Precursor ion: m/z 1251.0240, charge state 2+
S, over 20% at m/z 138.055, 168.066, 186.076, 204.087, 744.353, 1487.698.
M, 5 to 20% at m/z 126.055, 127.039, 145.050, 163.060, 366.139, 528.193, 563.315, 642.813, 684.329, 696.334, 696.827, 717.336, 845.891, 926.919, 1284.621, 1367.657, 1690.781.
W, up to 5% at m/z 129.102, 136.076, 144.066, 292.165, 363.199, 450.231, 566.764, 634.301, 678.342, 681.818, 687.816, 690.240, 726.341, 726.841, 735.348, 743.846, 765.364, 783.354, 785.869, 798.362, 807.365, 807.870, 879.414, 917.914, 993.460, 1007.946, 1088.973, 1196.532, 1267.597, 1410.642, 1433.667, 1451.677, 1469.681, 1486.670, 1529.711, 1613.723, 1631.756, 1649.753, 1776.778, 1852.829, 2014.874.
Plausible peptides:
* YKN(+1216.42)NSDISSTR, probability 0.90
Mods: an N-glycan of composition HexNAc2Hex5 on N3; Molecular formula: C98H161N19O56; Calculated mass: 2500.0335 Da; Matched intensity: 75%
Marked peaks:
  1487.698 Y1
  204.087 oxonium HexNAc
  138.055 oxonium HexNAc fragment
  168.066 oxonium HexNAc-2H2O
  744.353 Y1^2
  186.076 oxonium HexNAc-H2O
  845.891 Y2^2
  642.813 Y0^2
  366.139 oxonium HexHexNAc
  1284.621 Y0
  563.315 y5
  1690.781 Y2
  528.193 oxonium Hex2HexNAc
  926.919 Y3^2
  450.231 y4
  2014.874 Y4
  993.460 y9
  879.414 y8
  1007.946 Y4^2
  144.066 oxonium HexNAc fragment
  292.165 b2
  1088.973 Y5^2
  136.076 Y immonium
  1852.829 Y3
  678.342 y6
  363.199 y3

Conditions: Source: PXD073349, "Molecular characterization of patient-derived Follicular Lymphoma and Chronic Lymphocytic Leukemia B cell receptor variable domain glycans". Sample origin: Homo sapiens. Experimental condition: material: B cell receptor immunoglobulin (gel band); isotype: IgM. The protein sample was treated with trypsin for digestion. MS instrument: Orbitrap Exploris 480.